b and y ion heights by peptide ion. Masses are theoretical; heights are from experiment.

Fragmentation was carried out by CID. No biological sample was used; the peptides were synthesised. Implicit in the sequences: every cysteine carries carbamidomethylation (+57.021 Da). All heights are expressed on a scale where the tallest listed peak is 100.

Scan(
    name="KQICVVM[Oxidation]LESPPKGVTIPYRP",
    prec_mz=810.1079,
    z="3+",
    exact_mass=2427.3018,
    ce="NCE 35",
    mz=[792.418,1086.581,612.859,656.375,1150.611,1030.039,1030.604,777.438,746.420,902.509,532.288,1117.574,728.412,763.907,1127.657,629.344,950.024,900.490,1157.126,1204.606,699.860,850.956,1224.710,949.018,564.332,988.532,1311.742,997.544,645.372,845.488,515.806,875.448,651.333,841.952,530.276,438.228,559.291,892.476,370.245,323.190,435.235,1301.659,1440.785,423.248,272.172,1553.869,257.161,315.176,1897.029,1398.712,1583.828,1526.807,1799.972],
    intensity=[100,58,48,46,42,42,42,40,32,25,24,20,17,17,15,13,13,13,13,12,12,12,11,10,9,8,8,7,7,7,7,6,6,5,4,4,4,4,4,3,3,2,2,2,2,1,1,1,1,1,1,1,1],
    ion=["b14 2+","y19 2+","y11 2+","y12 2+","y20 2+","y18 2+","y9","y14 2+","y6","y8","y4","b9","b6","b13 2+","y10","b5","y17 2+","y16 2+","b20 2+","b10","b12 2+","y15 2+","y11","b17 2+","y10 2+","b8","y12","b18 2+","y5","y7","y9 2+","b7","b11 2+","b15 2+","b4","b7 2+","b9 2+","b16 2+","b3","y5 2+","y3","b11","y13","y7 2+","y2","y14","b2","b5 2+","b17","b12","b14","b13","y16"]
)

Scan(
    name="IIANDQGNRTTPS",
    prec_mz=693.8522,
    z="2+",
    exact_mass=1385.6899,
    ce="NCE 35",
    mz=[1184.602,203.103,580.768,1160.529,592.805,1083.554,732.363,982.506,860.422,1089.492,561.299,975.449,304.150,227.175,641.331,655.341,637.310,298.213,826.405,491.757,412.255,405.198,712.362,488.228,430.715,1273.613,338.175,1281.655],
    intensity=[100,22,21,21,20,14,13,11,11,10,9,7,6,4,3,3,3,3,3,2,2,1,1,1,1,1,1,1],
    ion=["b11","y2","y11 2+","y11","b11 2+","b10","y7","b9","y8","y10","y5","y9","y3","b2","b12 2+","b6","y12 2+","b3","b8","b9 2+","b4","y4","b7","y9 2+","y8 2+","y12","y6 2+","b12"]
)

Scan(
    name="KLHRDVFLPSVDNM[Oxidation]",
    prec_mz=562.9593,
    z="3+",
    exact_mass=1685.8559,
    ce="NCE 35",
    mz=[761.412,704.391,505.301,646.877,597.343,678.276,395.123,280.096,448.759,553.827,779.888,1009.594,166.053,379.245,375.224,791.360,494.192,723.346,535.346,325.690,581.224,896.510,650.373,749.442,242.186,654.816,268.177,938.429,1037.497,1193.679,190.126,1106.647],
    intensity=[100,54,49,39,18,12,7,6,6,6,3,3,2,2,2,1,1,1,1,1,1,1,1,1,1,1,1,1,1,1,1,1],
    ion=["b13 2+","b12 2+","b8 2+","b11 2+","b10 2+","y6","y3","y2","b7 2+","b9 2+","y13 2+","b8","y1","b3","b6 2+","y7","y4","y12 2+","b4","b5 2+","y5","b7","b5","b6","b2","y11 2+","b4 2+","y8","y9","b10","b3 2+","b9"]
)

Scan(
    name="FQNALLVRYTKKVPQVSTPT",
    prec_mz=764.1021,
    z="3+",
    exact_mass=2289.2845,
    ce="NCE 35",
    mz=[1037.594,1008.086,943.554,987.070,781.464,731.930,752.928,915.546,729.378,859.004,894.020,951.065,802.462,687.382,276.134,217.118,318.166,956.541,461.214,1334.758,553.311,667.883,942.552,1072.115,1206.663,829.991,574.298,390.177,828.446,603.835,1084.636,786.451,632.325,1105.615,504.266,593.346,405.198,1561.921,1185.684,1462.853,1348.747,1717.001,1603.917],
    intensity=[100,20,15,12,9,6,6,5,5,4,4,3,3,3,3,2,2,1,1,1,1,1,1,1,1,1,1,1,1,1,1,1,1,1,1,1,1,1,1,1,1,1,1],
    ion=["b18 2+","y18 2+","b16 2+","b17 2+","b13 2+","b12 2+","y13 2+","y16 2+","y7","y15 2+","b15 2+","y17 2+","y14 2+","b6","b2","y2","y3","y9","b4","b11","b9 2+","b11 2+","b8","y19 2+","b10","b14 2+","b5","b3","y8","b10 2+","y10","b7","y6","b9","y5","y11 2+","y4","b13","y11","b12","y12","y15","y14"]
)

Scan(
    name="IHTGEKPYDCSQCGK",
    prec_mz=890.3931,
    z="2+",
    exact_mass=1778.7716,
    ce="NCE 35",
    mz=[1114.429,739.286,765.322,1041.500,1529.636,833.851,666.357,1242.524,1428.588,538.262,854.313,817.340,1416.621,352.198,788.830,364.165,926.473,579.255,1201.531,621.766,1288.563,251.150,1017.376,492.223,714.798,1371.567,708.814,521.254,763.410,1576.652,644.785,1633.673,409.219,686.287,557.718,601.269,1666.695,463.740,509.192,427.660],
    intensity=[100,64,50,44,21,21,20,19,18,14,12,10,8,7,7,7,5,5,4,4,3,3,3,3,3,3,2,2,2,1,1,1,1,1,1,1,1,1,1,1],
    ion=["y9","y6","y13 2+","b9","y13","y14 2+","b6","y10","y12","b5","y7","b14 2+","b12","b3","b13 2+","y3","b8","y5","b10","y10 2+","b11","b2","y8","y4","y12 2+","y11","b12 2+","b9 2+","b7","b13","b11 2+","b14","b4","y11 2+","y9 2+","b10 2+","y14","b8 2+","y8 2+","y7 2+"]
)

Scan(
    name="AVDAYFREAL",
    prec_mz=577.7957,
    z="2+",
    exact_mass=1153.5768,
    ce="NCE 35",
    mz=[512.248,635.351,984.479,798.414,520.240,1023.489,488.283,952.452,357.177,286.140,476.730,869.452,667.309,823.410,492.743,171.113,203.139,332.182,542.277,399.711,412.208,435.229,318.179,1083.547],
    intensity=[100,55,44,37,32,30,18,15,14,14,12,12,11,10,10,4,4,3,2,2,1,1,1,1],
    ion=["b9 2+","y5","y8","y6","b5","b9","y4","b8","b4","b3","b8 2+","y7","b6","b7","y8 2+","b2","y2","y3","y9 2+","y6 2+","b7 2+","y7 2+","y5 2+","y9"]
)

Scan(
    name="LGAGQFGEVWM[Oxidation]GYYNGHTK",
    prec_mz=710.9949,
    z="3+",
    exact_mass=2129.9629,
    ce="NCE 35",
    mz=[939.432,779.343,636.777,556.284,859.431,719.347,686.311,543.737,574.298,1045.510,916.907,427.230,1086.467,631.320,760.362,882.410,992.936,470.220,442.241,1249.567,242.150,1192.546,1272.547,750.832,360.177,248.160,441.709,299.171,385.219,1412.630,278.646,1575.694,1500.658],
    intensity=[100,99,81,70,58,49,44,43,26,26,25,24,23,20,20,19,18,17,16,14,10,9,9,9,8,7,7,7,3,2,1,1,1],
    ion=["y8","y13 2+","y10 2+","y5","b9","y6","y11 2+","y9 2+","b6","b10","y15 2+","b5","y9","b7","b8","y7","b18 2+","y8 2+","y4","b12","b3","b11","y10","y12 2+","y6 2+","y2","y7 2+","b4","y3","b13","y5 2+","b14","y12"]
)

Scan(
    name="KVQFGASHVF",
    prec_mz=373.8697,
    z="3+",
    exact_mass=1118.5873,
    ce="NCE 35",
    mz=[280.645,280.663,560.283,560.319,489.246,356.229,503.298,617.304,477.761,382.690,309.156,316.182,166.086,252.152,245.126,359.698,428.227,446.719,402.214,228.171,631.356,265.155,496.253,201.610,178.618,764.373,855.447,718.388],
    intensity=[100,100,85,85,63,48,31,26,24,22,21,19,10,8,6,4,4,4,3,3,2,2,2,1,1,1,1,1],
    ion=["y5 2+","b5 2+","y5","b5","y4","b3","b4","y6","b9 2+","y7 2+","y6 2+","b6 2+","y1","b4 2+","y4 2+","b7 2+","b8 2+","y8 2+","y3","b2","b6","y2","y9 2+","y3 2+","b3 2+","y7","b8","b7"]
)

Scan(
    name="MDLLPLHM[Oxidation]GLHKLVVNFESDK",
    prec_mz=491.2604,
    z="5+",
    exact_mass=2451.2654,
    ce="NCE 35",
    mz=[660.684,478.214,349.172,473.243,625.283,698.379,571.990,610.004,484.241,313.145,247.075,628.333,659.027,360.159,468.249,495.940,743.407,590.638,439.238,544.952,538.967,739.326,370.167,410.723,469.235,262.140,570.296,569.293,736.073,857.481,175.090,147.113,807.947,816.924,393.552,769.394,683.380,505.944,758.412,885.454,838.394,774.416,1050.547,820.439,1052.558,1103.606,937.463,988.036,990.522],
    intensity=[100,76,52,34,29,25,22,22,16,16,15,12,11,9,9,8,8,8,8,7,6,6,4,4,4,3,3,3,3,3,2,2,2,2,2,2,1,1,1,1,1,1,1,1,1,1,1,1,1],
    ion=["y17 3+","y4","y3","b4","y5","y18 3+","b15 3+","b16 3+","b8 2+","y5 2+","b2","y16 3+","b17 3+","b3","b12 3+","y13 3+","y13 2+","y15 3+","y11 3+","y14 3+","b14 3+","y6","y6 2+","b7 2+","y8 2+","y2","b5","b10 2+","y19 3+","b15 2+","y3 2+","y1","b14 2+","y14 2+","y10 3+","b20 3+","b6","b13 3+","b13 2+","y15 2+","y7","y20 3+","y9","b7","b18 2+","y19 2+","y8","b17 2+","y17 2+"]
)

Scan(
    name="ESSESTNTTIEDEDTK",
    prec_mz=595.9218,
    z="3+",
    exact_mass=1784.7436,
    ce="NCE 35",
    mz=[677.304,736.300,849.384,741.826,633.788,433.157,425.195,607.257,304.114,304.132,526.243,368.653,785.342,475.719,937.375,950.431,217.082,492.230,363.187,520.189,836.327,735.279,246.619,248.160,1051.479,828.858,1050.459,1294.528,1165.522],
    intensity=[100,41,28,22,21,16,13,12,11,11,9,8,7,6,6,5,4,4,3,3,3,3,2,2,1,1,1,1,1],
    ion=["y12 2+","y6","y7","y13 2+","y11 2+","b4","y7 2+","y5","b3","y5 2+","y9 2+","y6 2+","y14 2+","y8 2+","b9","y8","b2","y4","y3","b5","b8","b7","y4 2+","y2","y9","y15 2+","b10","b12","y10"]
)

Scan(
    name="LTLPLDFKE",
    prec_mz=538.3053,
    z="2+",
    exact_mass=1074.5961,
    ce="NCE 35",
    mz=[748.388,861.472,431.239,423.224,215.139,653.387,276.155,374.697,928.550,800.455,962.519,651.335,328.223,326.171,425.276,464.779,481.763,269.629,538.251,538.360],
    intensity=[100,39,38,14,11,8,7,5,5,5,4,2,2,2,2,2,1,1,1,1],
    ion=["y6","y7","y7 2+","y3","b2","b6","y2","y6 2+","b8","b7","y8","y5","b3","y5 2+","b4","b8 2+","y8 2+","y4 2+","y4","b5"]
)

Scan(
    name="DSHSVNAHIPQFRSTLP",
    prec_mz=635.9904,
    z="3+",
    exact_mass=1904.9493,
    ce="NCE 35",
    mz=[945.515,895.950,895.968,481.228,424.686,424.735,529.754,529.803,598.333,473.261,783.923,961.449,848.365,848.462,711.306,839.408,740.407,690.873,573.336,852.452,1058.501,1058.599,720.404,593.784,417.234,340.125,427.157,745.368,526.226,788.884,229.155,667.318,203.066,640.269,330.202,356.156,214.082,1186.560,287.171,360.706],
    intensity=[100,72,72,67,66,66,53,53,42,37,30,24,20,20,11,9,7,6,5,5,5,5,4,3,3,3,2,2,2,2,2,2,1,1,1,1,1,1,1,1],
    ion=["y8","b16 2+","y16 2+","b9 2+","b8 2+","y7 2+","b10 2+","y9 2+","y10 2+","y8 2+","y14 2+","b9","b8","y7","b7","b15 2+","y13 2+","y12 2+","y5","y15 2+","b10","y9","y6","b11 2+","y4","b3","b4","b13 2+","b5","b14 2+","y2","b12 2+","b2","b6","y3","b7 2+","b4 2+","b11","y5 2+","y6 2+"]
)

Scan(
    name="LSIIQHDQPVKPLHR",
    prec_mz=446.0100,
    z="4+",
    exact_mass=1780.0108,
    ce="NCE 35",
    mz=[556.650,490.621,489.944,201.123,522.315,423.769,613.841,427.292,452.249,487.798,425.262,677.871,545.312,261.661,555.350,175.119,536.307,409.563,734.413,420.575,314.207,404.222,650.410,217.475,566.311,468.251,735.427,312.178,630.359,346.708,325.535,325.708,375.243,516.777,282.848,692.409,156.593,1131.616,935.495,749.478,807.436,213.135,250.498,846.531,142.425,974.589,834.471,1089.616,803.957,1032.547],
    intensity=[100,78,34,25,20,16,15,8,8,8,7,7,7,5,5,4,4,4,4,4,3,3,2,2,2,2,2,2,1,1,1,1,1,1,1,1,1,1,1,1,1,1,1,1,1,1,1,1,1,1],
    ion=["y14 3+","b13 3+","y12 3+","b2","y4","y7 2+","y10 2+","b4","y11 3+","y8 2+","y3","y11 2+","y9 2+","y4 2+","b5","y1","b14 3+","y10 3+","y12 2+","b11 3+","b3","b7 2+","y5","y5 3+","b10 2+","b8 2+","b13 2+","y2","b11 2+","b6 2+","y8 3+","y5 2+","y6 2+","b9 2+","y7 3+","b6","y2 2+","b10","b8","y6","b7","y3 2+","y6 3+","y7","y3 3+","y8","y14 2+","y9","b14 2+","b9"]
)

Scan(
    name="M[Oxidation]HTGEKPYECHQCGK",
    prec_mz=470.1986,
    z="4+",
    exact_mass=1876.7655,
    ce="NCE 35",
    mz=[589.740,393.495,443.171,531.898,577.584,577.894,395.160,462.857,545.237,498.215,541.213,285.102,492.223,459.681,558.887,386.149,364.165,417.171,700.308,505.543,399.184,480.716,693.782,625.252,653.787,315.145,147.113,629.282,797.343,797.361,204.134,479.208,572.213,286.610,918.356,222.089,718.308,789.313,266.459,757.811,350.658,234.108,361.145,246.615,306.790,1081.419,210.432,1178.472,263.776,960.424,1089.467,143.054],
    intensity=[100,65,58,55,37,37,31,26,20,17,17,13,10,9,9,8,7,7,6,5,5,4,4,4,4,4,4,3,3,3,3,3,3,3,2,2,2,1,1,1,1,1,1,1,1,1,1,1,1,1,1,1],
    ion=["y9 2+","y9 3+","b4","y13 3+","y14 3+","b14 3+","y6 2+","b11 3+","b9 2+","y12 3+","y8 2+","b2","y4","y7 2+","b13 3+","b3","y3","b10 3+","b6","b12 3+","b7 2+","b8 2+","b11 2+","b10 2+","y10 2+","y5 2+","y1","y5","y13 2+","b7","y2","y11 3+","b5","b5 2+","y7","b4 2+","y11 2+","y6","b7 3+","b12 2+","b6 2+","b6 3+","y8 3+","y4 2+","y7 3+","y8","y5 3+","y9","y6 3+","b8","b9","b2 2+"]
)